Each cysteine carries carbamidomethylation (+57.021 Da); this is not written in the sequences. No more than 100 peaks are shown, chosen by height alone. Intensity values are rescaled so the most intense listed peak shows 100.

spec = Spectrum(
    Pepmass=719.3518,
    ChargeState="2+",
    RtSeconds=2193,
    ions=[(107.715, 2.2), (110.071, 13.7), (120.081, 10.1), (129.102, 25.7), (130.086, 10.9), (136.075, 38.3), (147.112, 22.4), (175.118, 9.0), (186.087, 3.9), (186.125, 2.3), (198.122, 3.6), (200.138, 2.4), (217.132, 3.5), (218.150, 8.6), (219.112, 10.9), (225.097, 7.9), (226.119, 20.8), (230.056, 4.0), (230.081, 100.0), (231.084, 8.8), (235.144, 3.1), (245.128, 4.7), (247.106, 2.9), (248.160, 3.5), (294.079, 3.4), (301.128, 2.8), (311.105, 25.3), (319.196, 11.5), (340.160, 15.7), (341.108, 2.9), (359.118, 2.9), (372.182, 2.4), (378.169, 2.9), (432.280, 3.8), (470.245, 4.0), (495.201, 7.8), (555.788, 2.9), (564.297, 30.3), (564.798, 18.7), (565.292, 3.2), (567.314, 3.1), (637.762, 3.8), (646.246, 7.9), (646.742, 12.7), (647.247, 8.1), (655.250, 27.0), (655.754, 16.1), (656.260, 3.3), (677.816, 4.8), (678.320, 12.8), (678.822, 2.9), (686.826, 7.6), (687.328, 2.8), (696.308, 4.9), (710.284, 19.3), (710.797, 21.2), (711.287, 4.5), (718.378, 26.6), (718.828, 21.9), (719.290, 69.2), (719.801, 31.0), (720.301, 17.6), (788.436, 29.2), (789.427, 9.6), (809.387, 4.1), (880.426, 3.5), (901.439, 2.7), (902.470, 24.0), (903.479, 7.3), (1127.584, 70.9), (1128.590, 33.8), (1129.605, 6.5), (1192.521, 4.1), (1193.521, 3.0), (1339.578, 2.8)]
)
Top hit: YM(ox)PQNPCVIATK (90%)
Theoretical neutral mass: 1436.6792 Da | Matched intensity: 39% | Bonds covered: 7 of 11 | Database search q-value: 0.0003 | Protein: Histone-binding protein RBBP4-like N-terminal domain-containing protein (100116553, A0A7M7G3P1) | Observed mass: 1436.689 Da
Labelled peaks: 129.10 -> y1-18, 130.09 -> y1-17, 136.08 -> Imm-Y, 147.11 -> y1, 247.11 -> b2-64, 248.16 -> y2, 311.11 -> b2, 319.20 -> y3, 340.16 -> PQN internal, 432.28 -> y4, 470.25 -> PCVI internal, 555.79 -> y10-17^2, 564.30 -> y10^2, 564.80 -> y10^2 iso1, 696.31 -> PQNPCV internal, 788.44 -> y7, 902.47 -> y8, 903.48 -> y8 iso1, 1127.58 -> y10, 1128.59 -> y10 iso1

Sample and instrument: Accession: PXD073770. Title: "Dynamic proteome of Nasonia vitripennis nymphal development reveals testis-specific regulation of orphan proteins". Material from Nasonia vitripennis was analysed. Proteins were subjected to digestion with trypsin. The measurements were made on Q Exactive HF.